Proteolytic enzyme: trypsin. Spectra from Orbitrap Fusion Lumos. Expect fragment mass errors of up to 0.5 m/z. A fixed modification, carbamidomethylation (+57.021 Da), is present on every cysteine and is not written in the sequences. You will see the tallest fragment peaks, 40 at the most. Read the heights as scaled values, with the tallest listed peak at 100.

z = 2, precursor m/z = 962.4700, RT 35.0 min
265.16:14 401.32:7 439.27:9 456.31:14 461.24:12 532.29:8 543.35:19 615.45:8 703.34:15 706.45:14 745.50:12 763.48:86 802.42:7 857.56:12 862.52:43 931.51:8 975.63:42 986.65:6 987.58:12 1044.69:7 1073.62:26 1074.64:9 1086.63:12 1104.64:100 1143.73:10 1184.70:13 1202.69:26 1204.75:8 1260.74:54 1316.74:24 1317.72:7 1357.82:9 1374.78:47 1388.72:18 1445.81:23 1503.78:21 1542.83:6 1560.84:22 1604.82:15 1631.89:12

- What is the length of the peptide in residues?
  Residue count: 18.

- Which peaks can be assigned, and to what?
  456.31: y4, 543.35: y5, 706.45: y6, 763.48: y7, 862.52: y8, 975.63: y9, 1104.64: y10, 1260.74: y12, 1374.78: y13, 1445.81: y14, 1560.84: y15, 1631.89: y16, 439.27: y4-NH3, 745.50: y7-H2O, 1086.63: y10-H2O, 1357.82: y13-NH3, 1542.83: y15-H2O, 461.24: b4-H2O, 532.29: b5-H2O, 703.34: b7-H2O, 802.42: b8-H2O, 931.51: b9-H2O, 1044.69: b10-H2O, 265.16: a2

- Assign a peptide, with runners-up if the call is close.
  EYADANGVELVGYSPLAR
Confidence in the match: 0.90
Alternative assignments: none close

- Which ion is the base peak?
  The signal at m/z 1104.64 corresponds to y10, namely the last 10 residues (ELVGYSPLAR), charge 1+.

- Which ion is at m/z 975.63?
  m/z 975.63 is due to y9, that is, the last 9 residues (LVGYSPLAR), charge 1+.

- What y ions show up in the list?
  y4, y5, y6, y7, y8, y9, y10, y12, y13, y14, y15 and y16.

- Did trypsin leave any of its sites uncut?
  No.